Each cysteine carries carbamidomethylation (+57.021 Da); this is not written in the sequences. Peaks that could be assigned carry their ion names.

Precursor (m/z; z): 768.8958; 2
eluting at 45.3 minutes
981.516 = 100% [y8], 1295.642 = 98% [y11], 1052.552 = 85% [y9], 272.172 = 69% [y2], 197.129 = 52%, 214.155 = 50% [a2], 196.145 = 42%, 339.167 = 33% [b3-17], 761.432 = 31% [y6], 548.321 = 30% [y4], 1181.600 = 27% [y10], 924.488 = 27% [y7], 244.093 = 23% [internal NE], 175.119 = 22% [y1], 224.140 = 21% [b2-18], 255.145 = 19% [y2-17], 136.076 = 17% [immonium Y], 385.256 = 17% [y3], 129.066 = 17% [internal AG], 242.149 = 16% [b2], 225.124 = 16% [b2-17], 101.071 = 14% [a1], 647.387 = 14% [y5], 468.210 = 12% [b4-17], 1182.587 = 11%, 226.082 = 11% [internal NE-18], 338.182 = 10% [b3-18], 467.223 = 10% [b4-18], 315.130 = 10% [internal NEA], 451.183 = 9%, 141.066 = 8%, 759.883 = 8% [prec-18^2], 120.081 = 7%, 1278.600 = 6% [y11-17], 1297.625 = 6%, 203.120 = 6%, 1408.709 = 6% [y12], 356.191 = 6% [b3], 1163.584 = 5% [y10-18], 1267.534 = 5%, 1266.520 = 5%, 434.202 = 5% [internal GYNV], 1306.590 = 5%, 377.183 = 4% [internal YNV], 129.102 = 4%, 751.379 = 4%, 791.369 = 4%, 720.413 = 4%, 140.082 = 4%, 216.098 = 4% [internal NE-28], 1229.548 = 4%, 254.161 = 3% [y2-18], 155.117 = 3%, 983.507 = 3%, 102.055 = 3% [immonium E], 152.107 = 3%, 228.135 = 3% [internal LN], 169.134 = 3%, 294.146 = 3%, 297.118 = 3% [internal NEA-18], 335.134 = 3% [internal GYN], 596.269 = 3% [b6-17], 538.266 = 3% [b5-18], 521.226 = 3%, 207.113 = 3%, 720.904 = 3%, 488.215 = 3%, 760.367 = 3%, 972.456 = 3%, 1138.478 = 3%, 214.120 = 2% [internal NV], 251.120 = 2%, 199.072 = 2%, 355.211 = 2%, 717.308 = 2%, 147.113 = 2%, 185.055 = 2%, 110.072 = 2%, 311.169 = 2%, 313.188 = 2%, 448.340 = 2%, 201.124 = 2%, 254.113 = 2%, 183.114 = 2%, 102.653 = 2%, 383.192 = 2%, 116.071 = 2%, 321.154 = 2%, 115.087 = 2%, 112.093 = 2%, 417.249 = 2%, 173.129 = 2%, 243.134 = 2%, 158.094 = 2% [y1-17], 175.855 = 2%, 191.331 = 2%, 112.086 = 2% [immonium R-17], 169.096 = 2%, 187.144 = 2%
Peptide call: QLNEAGYNVYIPR
Estimated probability: 99%
Competing matches: n/a
Mods: none
Precursor error: +2.5 ppm
Bond coverage: 12 of 12
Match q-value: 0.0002
Protein: Carboxylesterase (TPE_0784, S5ZT34)
Order taken from the database: none

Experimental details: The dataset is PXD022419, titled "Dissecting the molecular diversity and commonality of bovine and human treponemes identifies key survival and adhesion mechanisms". Conditions of this sample: organism: Treponema pedis; material: cell pellet. Enzyme used for proteolysis: trypsin. Analysis was carried out on Q Exactive.